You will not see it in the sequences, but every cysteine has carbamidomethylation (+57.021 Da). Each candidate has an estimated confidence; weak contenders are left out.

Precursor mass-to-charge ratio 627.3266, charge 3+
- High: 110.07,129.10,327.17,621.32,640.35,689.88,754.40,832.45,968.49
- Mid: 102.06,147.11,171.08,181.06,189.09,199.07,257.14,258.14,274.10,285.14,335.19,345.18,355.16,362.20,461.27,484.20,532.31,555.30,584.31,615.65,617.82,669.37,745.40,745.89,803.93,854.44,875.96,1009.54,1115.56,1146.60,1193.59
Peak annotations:
102.06,a1
110.07,imm H
129.10,y1-H2O
147.11,y1
189.09,a2
199.07,b2-H2O
258.14,y2-NH3
274.10,b3
335.19,y6++
345.18,y3-NH3
355.16,b4-H2O
362.20,y3
461.27,y4
484.20,b5-H2O
532.31,y5
555.30,y16+++
584.31,y17+++
621.32,prec-H2O+++
640.35,y12++
669.37,y6
689.88,y13++
745.40,y14-H2O++
745.89,y14-NH3++
754.40,y14++
803.93,y15++
832.45,y16++
875.96,y17++
1009.54,y10
1193.59,b12-H2O
Peptide: ESGVEVNRPTAAHAVSQK
ID confidence: 0.99
Elemental formula: C78H130N26O28
Calculated mass: 1878.9548 Da
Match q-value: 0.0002
Protein match: Biopolymer transport protein exbD2 (exbD2, Q9ZHV9)
Neutral mass: 1878.958 Da
Order not shown by the fragments: N7-R8, P9-A12, S16-Q17

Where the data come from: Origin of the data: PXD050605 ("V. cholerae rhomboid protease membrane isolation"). The origin of the sample is Vibrio cholerae O1 biovar El Tor str. N16961. Experimental condition: strain: N16961; material: membrane fraction; fraction: gel band 10. Digested with trypsin. Instrument used: Orbitrap Fusion Lumos.